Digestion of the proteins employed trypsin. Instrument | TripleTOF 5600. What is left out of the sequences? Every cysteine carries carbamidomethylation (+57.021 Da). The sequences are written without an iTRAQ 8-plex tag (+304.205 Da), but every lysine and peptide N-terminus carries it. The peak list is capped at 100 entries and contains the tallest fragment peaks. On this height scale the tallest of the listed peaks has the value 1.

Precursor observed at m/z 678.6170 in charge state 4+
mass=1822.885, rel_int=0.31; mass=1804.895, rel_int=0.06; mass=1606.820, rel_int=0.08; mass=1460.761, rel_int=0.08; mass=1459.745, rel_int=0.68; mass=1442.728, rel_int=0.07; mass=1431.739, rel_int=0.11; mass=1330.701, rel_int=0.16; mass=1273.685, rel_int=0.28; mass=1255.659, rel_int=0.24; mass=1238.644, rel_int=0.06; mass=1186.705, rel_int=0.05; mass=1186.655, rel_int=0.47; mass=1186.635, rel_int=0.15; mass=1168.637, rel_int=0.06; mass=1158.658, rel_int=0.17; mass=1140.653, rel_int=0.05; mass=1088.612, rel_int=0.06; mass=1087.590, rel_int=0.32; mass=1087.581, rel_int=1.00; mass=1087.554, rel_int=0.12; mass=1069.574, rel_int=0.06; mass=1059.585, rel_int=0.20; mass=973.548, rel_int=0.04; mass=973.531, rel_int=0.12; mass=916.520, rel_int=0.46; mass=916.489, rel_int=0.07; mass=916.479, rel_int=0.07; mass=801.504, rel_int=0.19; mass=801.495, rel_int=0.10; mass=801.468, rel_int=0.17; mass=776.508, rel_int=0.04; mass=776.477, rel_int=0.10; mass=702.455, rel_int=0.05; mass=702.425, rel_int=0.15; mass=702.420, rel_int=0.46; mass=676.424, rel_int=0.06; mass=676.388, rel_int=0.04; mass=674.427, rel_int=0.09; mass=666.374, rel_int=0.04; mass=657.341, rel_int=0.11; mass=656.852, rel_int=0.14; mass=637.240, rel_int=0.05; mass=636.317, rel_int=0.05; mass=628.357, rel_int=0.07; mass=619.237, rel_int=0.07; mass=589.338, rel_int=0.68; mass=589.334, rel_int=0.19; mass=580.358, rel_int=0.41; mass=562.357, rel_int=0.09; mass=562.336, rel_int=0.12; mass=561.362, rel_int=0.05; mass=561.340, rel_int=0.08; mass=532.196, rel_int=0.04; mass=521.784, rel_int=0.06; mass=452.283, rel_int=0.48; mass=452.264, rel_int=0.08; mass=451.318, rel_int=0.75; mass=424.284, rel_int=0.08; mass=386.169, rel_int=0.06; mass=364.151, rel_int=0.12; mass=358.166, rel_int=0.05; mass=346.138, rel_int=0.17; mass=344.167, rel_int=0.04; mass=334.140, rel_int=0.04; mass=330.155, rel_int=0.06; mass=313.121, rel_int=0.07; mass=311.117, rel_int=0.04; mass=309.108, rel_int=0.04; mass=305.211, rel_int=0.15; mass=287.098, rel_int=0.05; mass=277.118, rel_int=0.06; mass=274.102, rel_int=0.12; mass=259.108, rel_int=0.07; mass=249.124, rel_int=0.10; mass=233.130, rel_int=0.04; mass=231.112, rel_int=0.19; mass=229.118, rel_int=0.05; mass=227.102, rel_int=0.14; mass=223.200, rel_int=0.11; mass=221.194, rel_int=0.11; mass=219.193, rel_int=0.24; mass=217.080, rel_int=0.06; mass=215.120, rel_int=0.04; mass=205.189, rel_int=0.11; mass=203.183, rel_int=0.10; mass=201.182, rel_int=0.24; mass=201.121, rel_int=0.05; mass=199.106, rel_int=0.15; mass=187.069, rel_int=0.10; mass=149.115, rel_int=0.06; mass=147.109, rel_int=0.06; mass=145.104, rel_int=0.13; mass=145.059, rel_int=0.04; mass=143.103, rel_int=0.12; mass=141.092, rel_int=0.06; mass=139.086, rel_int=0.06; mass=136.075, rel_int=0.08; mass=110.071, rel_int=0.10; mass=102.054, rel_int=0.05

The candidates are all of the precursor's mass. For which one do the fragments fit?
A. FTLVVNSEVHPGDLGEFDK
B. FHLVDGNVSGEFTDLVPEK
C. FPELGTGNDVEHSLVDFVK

Chosen: B (FHLVDGNVSGEFTDLVPEK). For the b and y ions, the match counts are 2 for A, 16 for B and 2 for C.

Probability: 99%
Fragment matches: immonium E (102.054), immonium H (110.071), int. PE-CO (199.106), int. DL-CO (201.121), int. TD (217.080), int. PE (227.102), int. DL (229.118), int. FT-H2O (231.112), int. FT (249.124), int. EF-H2O (259.108), int. SGE (274.102), int. EF (277.118), int. DGN (287.098), whole tag (305.211), int. GEF (334.140), int. FTD-H2O (346.138), int. FTD (364.151), int. VDGN (386.169), a1 (424.284), y1 (451.318), b1 (452.283), a2 (561.340), y2-H2O (562.357), y2 (580.358), b2 (589.338), b10-H2O 2+ (656.852), b10-NH3 2+ (657.341), a3 (674.427), b3 (702.425), y4 (776.477), b4 (801.495), b5 (916.520), b6 (973.548), a7 (1059.585), b7-H2O (1069.574), b7 (1087.581), y7-NH3 (1088.612), a8 (1158.658), b8-H2O (1168.637), b8 (1186.655), b9-H2O (1255.659), b9 (1273.685), b10 (1330.701), b11-NH3 (1442.728), b11 (1459.745), b12 (1606.820), b14-H2O (1804.895), b14 (1822.885)